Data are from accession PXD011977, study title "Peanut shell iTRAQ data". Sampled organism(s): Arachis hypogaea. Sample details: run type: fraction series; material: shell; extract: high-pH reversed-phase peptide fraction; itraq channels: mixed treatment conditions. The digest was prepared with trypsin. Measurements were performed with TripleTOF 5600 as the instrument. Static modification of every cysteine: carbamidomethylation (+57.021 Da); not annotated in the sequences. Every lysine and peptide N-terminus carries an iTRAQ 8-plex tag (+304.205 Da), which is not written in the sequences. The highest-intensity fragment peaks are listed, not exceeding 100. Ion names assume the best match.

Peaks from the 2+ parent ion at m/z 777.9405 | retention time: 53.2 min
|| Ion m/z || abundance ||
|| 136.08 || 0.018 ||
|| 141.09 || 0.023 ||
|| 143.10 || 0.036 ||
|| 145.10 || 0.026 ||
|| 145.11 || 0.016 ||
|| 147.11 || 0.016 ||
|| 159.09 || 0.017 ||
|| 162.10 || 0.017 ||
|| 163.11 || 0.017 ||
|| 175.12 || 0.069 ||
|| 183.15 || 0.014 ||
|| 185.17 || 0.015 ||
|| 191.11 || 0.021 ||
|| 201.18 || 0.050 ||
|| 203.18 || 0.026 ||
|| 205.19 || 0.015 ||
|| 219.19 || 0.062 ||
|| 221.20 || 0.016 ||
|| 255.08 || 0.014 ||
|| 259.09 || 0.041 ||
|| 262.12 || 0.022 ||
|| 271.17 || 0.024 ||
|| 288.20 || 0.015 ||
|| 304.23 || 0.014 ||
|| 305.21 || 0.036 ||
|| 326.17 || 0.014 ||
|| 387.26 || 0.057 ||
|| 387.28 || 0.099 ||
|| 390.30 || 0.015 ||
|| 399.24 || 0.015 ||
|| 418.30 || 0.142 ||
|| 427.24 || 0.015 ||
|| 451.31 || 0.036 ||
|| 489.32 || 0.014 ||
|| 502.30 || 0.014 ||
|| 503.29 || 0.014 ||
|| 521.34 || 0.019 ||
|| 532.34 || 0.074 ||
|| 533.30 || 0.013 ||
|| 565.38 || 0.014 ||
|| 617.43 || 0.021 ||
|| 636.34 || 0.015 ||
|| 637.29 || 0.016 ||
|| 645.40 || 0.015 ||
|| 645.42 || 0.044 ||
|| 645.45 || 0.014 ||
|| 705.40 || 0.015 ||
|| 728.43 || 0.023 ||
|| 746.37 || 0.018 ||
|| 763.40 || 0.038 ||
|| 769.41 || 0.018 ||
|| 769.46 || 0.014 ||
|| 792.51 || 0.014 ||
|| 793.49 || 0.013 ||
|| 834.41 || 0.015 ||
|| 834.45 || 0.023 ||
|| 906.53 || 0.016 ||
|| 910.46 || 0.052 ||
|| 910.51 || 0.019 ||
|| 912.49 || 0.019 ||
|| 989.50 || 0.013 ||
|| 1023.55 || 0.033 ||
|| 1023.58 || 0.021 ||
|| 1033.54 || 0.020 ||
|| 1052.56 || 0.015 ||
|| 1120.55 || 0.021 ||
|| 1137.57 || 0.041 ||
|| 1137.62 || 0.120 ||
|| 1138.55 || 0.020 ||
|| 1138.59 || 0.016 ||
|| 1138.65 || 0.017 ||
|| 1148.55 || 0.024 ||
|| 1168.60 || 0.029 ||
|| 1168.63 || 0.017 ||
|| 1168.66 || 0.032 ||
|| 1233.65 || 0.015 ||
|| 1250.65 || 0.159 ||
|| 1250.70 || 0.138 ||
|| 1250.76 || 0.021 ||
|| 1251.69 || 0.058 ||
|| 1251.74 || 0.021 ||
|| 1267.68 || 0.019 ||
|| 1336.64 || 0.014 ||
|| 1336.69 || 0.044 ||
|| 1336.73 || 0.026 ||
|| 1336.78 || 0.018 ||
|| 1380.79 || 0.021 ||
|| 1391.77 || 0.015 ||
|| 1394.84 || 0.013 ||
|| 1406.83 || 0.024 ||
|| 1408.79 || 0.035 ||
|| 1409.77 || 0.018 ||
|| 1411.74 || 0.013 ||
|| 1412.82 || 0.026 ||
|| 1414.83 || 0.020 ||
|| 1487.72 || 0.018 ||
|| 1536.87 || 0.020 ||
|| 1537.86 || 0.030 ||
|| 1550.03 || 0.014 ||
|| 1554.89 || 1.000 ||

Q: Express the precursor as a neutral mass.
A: The value is 1553.866 Da, the product of (m/z − 1.00728) and 2.

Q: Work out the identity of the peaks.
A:
y1	175.12
y2-NH3	271.17
y2	288.20
cleaved tag	305.21
y3	387.28
a1	390.30
b1	418.30
y4	502.30
y8-H2O²⁺	503.29
b2	532.34
a3	617.43
b3	645.42
y6-NH3	746.37
y6	763.40
b5	906.53
y7	910.46
y8	1023.58
y9	1137.62
b7	1168.63
b8-NH3	1250.65
b8	1267.68
b9	1380.79
parent	1554.89

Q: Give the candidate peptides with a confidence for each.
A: LNLFNFDVIR (0.99)

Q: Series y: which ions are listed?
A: y1, y2, y3, y4, y6, y7, y8 and y9.

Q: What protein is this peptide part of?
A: Inositol-tetrakisphosphate 1-kinase (ITPK1, A0A0U3DVB5), residues 273 to 282.

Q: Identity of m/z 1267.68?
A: m/z 1267.68 corresponds to b8, i.e. the first 8 residues (LNLFNFDV), charge 1+.

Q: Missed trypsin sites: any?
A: Missed sites: 0.